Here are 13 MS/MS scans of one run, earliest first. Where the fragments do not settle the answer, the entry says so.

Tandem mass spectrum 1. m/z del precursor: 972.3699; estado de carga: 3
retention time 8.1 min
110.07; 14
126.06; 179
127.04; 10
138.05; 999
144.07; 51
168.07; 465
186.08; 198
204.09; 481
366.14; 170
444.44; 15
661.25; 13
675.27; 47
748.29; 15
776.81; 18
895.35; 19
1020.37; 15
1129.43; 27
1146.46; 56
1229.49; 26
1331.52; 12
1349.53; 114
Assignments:
* 661.25 = y_5
* 748.29 = y_6
* 895.35 = y_7
* 138.05 = ox HexNAc fragment
* 144.07 = ox HexNAc fragment
* 168.07 = ox HexNAc-2H2O
* 186.08 = ox HexNAc-H2O
* 204.09 = ox HexNAc
* 366.14 = ox HexHexNAc
* 675.27 = Y1++
* 776.81 = Y2++
* 1146.46 = Y0
* 1349.53 = Y1
* 110.07 = Imm-H
Peptide candidates:
  HNFSHC[Carbamidomethyl]C[Carbamidomethyl]GK, glycosylated (about 1769 Da of glycan, composition uncertain), probability 90%

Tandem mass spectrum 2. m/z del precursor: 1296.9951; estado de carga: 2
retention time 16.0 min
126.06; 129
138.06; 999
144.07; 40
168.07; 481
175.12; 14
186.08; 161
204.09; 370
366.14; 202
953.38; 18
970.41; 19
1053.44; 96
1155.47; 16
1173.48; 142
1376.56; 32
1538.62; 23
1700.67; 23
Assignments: nothing assigned
Peptide candidates: no peptide assigned

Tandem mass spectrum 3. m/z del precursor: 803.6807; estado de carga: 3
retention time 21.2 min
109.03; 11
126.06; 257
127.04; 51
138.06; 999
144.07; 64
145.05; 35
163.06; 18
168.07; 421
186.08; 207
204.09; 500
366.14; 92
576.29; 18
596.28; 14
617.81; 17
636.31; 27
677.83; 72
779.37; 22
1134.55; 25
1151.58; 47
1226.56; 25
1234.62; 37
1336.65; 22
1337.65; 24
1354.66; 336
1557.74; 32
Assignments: nothing assigned
Peptide candidates: unknown

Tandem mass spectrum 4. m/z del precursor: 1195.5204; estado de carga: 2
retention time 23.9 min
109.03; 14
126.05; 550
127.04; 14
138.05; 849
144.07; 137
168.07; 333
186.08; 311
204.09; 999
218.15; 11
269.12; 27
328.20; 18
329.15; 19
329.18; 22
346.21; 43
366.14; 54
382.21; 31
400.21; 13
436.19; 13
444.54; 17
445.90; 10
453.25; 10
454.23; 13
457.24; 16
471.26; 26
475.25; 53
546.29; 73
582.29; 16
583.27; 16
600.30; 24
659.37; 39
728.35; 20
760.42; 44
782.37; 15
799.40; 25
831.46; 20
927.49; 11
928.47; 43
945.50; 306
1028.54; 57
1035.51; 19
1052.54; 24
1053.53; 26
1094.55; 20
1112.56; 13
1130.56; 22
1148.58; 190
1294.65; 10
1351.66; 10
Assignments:
* 218.15 = y_2
* 346.21 = y_3
* 475.25 = y_4
* 546.29 = y_5
* 659.37 = y_6
* 760.42 = y_7
* 831.46 = y_8
* 471.26 = b_5
* 600.30 = b_6
* 728.35 = b_7
* 799.40 = b_8
* 328.20 = y_3-H2O
* 329.18 = y_3-NH3
* 457.24 = y_4-H2O
* 269.12 = b_3-H2O
* 382.21 = b_4-H2O
* 453.25 = b_5-H2O
* 454.23 = b_5-NH3
* 582.29 = b_6-H2O
* 583.27 = b_6-NH3
* 782.37 = b_8-NH3
* 138.05 = ox HexNAc fragment
* 144.07 = ox HexNAc fragment
* 168.07 = ox HexNAc-2H2O
* 186.08 = ox HexNAc-H2O
* 204.09 = ox HexNAc
* 366.14 = ox HexHexNAc
* 945.50 = Y0
* 1148.58 = Y1
* 1294.65 = Y1+Fuc
* 1351.66 = Y2
Peptide candidates:
  N[Glycan:HexNAc4Hex3Fuc1]ATLAEQAK, probability 90%
Chemical formula: C95H160N16O54
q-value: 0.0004

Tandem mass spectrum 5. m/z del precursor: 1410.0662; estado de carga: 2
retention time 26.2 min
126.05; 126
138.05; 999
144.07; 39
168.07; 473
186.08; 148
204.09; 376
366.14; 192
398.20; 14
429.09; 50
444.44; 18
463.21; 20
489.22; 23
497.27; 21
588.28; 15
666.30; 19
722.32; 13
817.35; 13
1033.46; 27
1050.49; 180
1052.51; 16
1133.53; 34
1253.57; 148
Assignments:
* 463.21 = y_4
* 722.32 = y_6
* 489.22 = b_4
* 588.28 = b_5
* 817.35 = b_7
* 138.05 = ox HexNAc fragment
* 144.07 = ox HexNAc fragment
* 168.07 = ox HexNAc-2H2O
* 186.08 = ox HexNAc-H2O
* 204.09 = ox HexNAc
* 366.14 = ox HexHexNAc
* 1050.49 = Y0
* 1253.57 = Y1
Peptide candidates:
  SLQC[Carbamidomethyl]VNDSK plus an N-glycan near 1769 Da; its composition is open, probability 90%

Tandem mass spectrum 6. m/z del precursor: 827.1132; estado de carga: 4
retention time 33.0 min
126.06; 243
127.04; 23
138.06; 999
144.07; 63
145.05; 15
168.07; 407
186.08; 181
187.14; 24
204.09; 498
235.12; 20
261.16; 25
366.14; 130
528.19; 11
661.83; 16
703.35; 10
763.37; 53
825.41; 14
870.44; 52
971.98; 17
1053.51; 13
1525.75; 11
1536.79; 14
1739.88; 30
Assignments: nothing assigned
Peptide candidates: not identified

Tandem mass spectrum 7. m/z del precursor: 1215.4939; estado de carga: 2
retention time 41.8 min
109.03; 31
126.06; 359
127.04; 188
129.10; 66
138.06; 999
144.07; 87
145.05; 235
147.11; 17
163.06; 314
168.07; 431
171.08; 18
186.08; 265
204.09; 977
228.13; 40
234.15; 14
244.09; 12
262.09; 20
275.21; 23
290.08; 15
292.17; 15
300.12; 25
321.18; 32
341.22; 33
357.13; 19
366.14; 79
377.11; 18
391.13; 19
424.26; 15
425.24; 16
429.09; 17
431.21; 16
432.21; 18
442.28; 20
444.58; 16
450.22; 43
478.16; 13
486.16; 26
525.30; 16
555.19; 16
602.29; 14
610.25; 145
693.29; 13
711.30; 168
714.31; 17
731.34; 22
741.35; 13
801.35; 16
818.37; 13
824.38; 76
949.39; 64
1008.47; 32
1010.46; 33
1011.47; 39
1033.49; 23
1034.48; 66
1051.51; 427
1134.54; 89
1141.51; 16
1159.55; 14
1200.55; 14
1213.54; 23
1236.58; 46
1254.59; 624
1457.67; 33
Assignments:
* 147.11 = y_1
* 234.15 = y_2
* 321.18 = y_3
* 450.22 = y_4
* 610.25 = y_5
* 711.30 = y_6
* 824.38 = y_7
* 228.13 = b_2
* 341.22 = b_3
* 602.29 = b_5
* 731.34 = b_6
* 818.37 = b_7
* 129.10 = y_1-H2O
* 432.21 = y_4-H2O
* 693.29 = y_6-H2O
* 424.26 = b_4-H2O
* 425.24 = b_4-NH3
* 714.31 = b_6-NH3
* 801.35 = b_7-NH3
* 138.06 = ox HexNAc fragment
* 144.07 = ox HexNAc fragment
* 168.07 = ox HexNAc-2H2O
* 186.08 = ox HexNAc-H2O
* 204.09 = ox HexNAc
* 366.14 = ox HexHexNAc
* 1051.51 = Y0
* 1254.59 = Y1
* 1457.67 = Y2
* 262.09 = TC[Carbamidomethyl] internal
* 290.08 = C[Carbamidomethyl]E internal
* 377.11 = C[Carbamidomethyl]ES internal
* 391.13 = TC[Carbamidomethyl]E internal
* 478.16 = TC[Carbamidomethyl]ES internal
Peptide candidates:
  LN[Glycan:HexNAc2Hex6]ITC[Carbamidomethyl]ESSK, probability 90%
Chemical formula: C94H160N14O57S
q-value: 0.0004

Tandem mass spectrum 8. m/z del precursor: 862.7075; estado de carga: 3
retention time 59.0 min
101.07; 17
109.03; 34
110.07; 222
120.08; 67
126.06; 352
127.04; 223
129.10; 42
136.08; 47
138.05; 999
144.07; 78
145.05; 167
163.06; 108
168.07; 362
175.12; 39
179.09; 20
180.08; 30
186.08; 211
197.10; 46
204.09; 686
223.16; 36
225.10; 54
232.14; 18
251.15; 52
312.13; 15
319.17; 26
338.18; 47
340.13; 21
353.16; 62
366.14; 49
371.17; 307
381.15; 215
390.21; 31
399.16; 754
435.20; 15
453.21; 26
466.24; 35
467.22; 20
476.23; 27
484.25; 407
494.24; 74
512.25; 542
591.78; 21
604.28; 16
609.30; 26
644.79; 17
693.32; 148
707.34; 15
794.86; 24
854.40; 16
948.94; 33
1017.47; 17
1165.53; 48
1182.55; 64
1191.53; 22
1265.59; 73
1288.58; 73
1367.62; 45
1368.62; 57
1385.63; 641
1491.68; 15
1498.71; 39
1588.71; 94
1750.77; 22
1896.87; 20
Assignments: nothing assigned
Peptide candidates: no reliable match

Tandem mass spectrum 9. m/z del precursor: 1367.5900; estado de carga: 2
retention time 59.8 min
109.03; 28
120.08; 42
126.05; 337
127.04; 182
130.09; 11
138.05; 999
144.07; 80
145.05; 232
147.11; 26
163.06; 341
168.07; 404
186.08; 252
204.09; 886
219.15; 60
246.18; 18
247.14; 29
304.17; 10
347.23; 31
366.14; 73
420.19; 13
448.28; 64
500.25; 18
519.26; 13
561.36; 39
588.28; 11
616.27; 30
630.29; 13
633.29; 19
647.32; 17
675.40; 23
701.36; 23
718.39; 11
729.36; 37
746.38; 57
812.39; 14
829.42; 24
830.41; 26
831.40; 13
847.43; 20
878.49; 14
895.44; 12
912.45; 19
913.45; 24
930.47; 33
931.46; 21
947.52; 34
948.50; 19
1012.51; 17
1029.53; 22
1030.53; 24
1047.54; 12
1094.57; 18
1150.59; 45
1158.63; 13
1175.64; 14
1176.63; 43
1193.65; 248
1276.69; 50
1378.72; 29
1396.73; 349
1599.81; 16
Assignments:
* 147.11 = y_1
* 246.18 = y_2
* 347.23 = y_3
* 448.28 = y_4
* 561.36 = y_5
* 675.40 = y_6
* 947.52 = y_9
* 1094.57 = y_10
* 247.14 = b_2
* 304.17 = b_3
* 519.26 = b_5
* 633.29 = b_6
* 746.38 = b_7
* 847.43 = b_8
* 1047.54 = b_10
* 130.09 = y_1-NH3
* 616.27 = b_6-NH3
* 729.36 = b_7-NH3
* 829.42 = b_8-H2O
* 830.41 = b_8-NH3
* 930.47 = b_9-H2O
* 1029.53 = b_10-H2O
* 219.15 = a_2
* 718.39 = a_7
* 138.05 = ox HexNAc fragment
* 144.07 = ox HexNAc fragment
* 168.07 = ox HexNAc-2H2O
* 186.08 = ox HexNAc-H2O
* 204.09 = ox HexNAc
* 366.14 = ox HexHexNAc
* 1193.65 = Y0
* 1396.73 = Y1
* 1599.81 = Y2
* 420.19 = FGSQ internal
* 120.08 = Imm-F
* 1030.53 = b_10-H2O isotope
Peptide candidates:
  VFGSQN[Glycan:HexNAc2Hex7]LTTVK, probability 90%
Chemical formula: C111H184N16O62
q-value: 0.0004

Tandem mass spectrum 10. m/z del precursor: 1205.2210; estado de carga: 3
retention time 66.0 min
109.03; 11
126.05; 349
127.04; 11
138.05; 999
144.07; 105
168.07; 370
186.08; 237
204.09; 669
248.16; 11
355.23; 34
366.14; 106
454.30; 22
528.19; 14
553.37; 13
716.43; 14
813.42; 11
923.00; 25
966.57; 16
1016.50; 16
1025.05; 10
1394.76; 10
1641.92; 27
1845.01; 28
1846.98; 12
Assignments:
* 248.16 = y_2
* 813.42 = y_7
* 355.23 = b_3
* 454.30 = b_4
* 553.37 = b_5
* 716.43 = b_6
* 966.57 = b_8
* 1394.76 = b_12
* 138.05 = ox HexNAc fragment
* 144.07 = ox HexNAc fragment
* 168.07 = ox HexNAc-2H2O
* 186.08 = ox HexNAc-H2O
* 204.09 = ox HexNAc
* 366.14 = ox HexHexNAc
* 528.19 = ox Hex2HexNAc
* 923.00 = Y1++
* 1641.92 = Y0
* 1845.01 = Y1
Peptide candidates:
  LLQVVYLHSNNITK plus an N-glycan near 1972 Da; its composition is open, probability 90%

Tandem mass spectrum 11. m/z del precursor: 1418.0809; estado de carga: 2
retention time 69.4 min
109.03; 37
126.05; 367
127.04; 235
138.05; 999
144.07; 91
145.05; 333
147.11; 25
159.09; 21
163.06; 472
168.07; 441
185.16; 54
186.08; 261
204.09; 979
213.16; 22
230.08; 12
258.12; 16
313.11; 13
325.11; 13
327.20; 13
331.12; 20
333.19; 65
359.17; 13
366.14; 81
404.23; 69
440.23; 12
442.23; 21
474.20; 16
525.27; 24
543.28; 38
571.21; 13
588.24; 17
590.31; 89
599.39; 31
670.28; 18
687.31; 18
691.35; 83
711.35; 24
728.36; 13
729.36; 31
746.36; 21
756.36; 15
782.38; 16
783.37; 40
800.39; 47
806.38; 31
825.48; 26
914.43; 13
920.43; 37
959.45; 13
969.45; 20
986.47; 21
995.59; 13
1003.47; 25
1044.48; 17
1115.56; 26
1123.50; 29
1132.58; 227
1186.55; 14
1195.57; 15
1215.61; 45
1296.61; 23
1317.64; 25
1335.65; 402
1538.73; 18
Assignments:
* 147.11 = y_1
* 333.19 = y_2
* 404.23 = y_3
* 590.31 = y_4
* 691.35 = y_5
* 806.38 = y_6
* 920.43 = y_7
* 213.16 = b_2
* 327.20 = b_3
* 442.23 = b_4
* 543.28 = b_5
* 729.36 = b_6
* 800.39 = b_7
* 986.47 = b_8
* 525.27 = b_5-H2O
* 711.35 = b_6-H2O
* 782.38 = b_7-H2O
* 783.37 = b_7-NH3
* 969.45 = b_8-NH3
* 185.16 = a_2
* 138.05 = ox HexNAc fragment
* 144.07 = ox HexNAc fragment
* 168.07 = ox HexNAc-2H2O
* 186.08 = ox HexNAc-H2O
* 204.09 = ox HexNAc
* 366.14 = ox HexHexNAc
* 1132.58 = Y0
* 1335.65 = Y1
* 1538.73 = Y2
* 230.08 = ND internal
* 258.12 = WA internal
* 313.11 = NDT-H2O internal
* 331.12 = NDT internal
* 159.09 = Imm-W
Peptide candidates:
  VIN[Glycan:HexNAc2Hex8]DTWAWK, probability 90%
Chemical formula: C118H183N15O64
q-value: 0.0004

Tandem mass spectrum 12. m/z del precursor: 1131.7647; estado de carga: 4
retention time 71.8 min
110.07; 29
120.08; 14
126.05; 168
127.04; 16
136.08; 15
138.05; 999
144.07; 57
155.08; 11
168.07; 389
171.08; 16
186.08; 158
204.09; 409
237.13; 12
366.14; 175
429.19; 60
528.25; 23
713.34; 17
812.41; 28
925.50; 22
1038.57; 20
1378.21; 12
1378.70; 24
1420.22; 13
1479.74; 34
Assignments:
* 429.19 = b_3
* 528.25 = b_4
* 713.34 = b_6
* 812.41 = b_7
* 925.50 = b_8
* 1038.57 = b_9
* 138.05 = ox HexNAc fragment
* 144.07 = ox HexNAc fragment
* 168.07 = ox HexNAc-2H2O
* 186.08 = ox HexNAc-H2O
* 204.09 = ox HexNAc
* 366.14 = ox HexHexNAc
* 1378.21 = Y0++
* 1479.74 = Y1++
* 237.13 = HV internal
* 110.07 = Imm-H
* 120.08 = Imm-F
* 136.08 = Imm-Y
* 1378.70 = Y0++ isotope
Peptide candidates:
  YQHVGQVLLFQAPEAGGRWNQTQK with an N-glycan of about 1769 Da, composition not settled, probability 90%

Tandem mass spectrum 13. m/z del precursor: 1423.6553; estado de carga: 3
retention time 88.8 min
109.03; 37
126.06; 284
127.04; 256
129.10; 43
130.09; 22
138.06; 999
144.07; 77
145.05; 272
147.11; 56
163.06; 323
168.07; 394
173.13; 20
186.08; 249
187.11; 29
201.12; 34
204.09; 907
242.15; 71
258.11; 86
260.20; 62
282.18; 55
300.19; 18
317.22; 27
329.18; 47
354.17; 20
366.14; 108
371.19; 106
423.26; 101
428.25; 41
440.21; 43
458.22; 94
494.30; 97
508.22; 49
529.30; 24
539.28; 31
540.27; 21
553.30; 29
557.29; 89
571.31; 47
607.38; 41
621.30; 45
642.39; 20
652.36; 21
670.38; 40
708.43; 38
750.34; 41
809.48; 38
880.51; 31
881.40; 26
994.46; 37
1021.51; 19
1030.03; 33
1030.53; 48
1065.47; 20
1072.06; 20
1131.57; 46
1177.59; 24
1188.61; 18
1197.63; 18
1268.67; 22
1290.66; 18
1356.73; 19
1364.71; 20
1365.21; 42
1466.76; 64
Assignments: nothing assigned
Peptide candidates: none found

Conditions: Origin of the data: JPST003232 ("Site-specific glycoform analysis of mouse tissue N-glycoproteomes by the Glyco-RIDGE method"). This one is from Mus musculus. Protein cleavage by trypsin. Tandem mass spectra were obtained on LTQ Orbitrap Velos.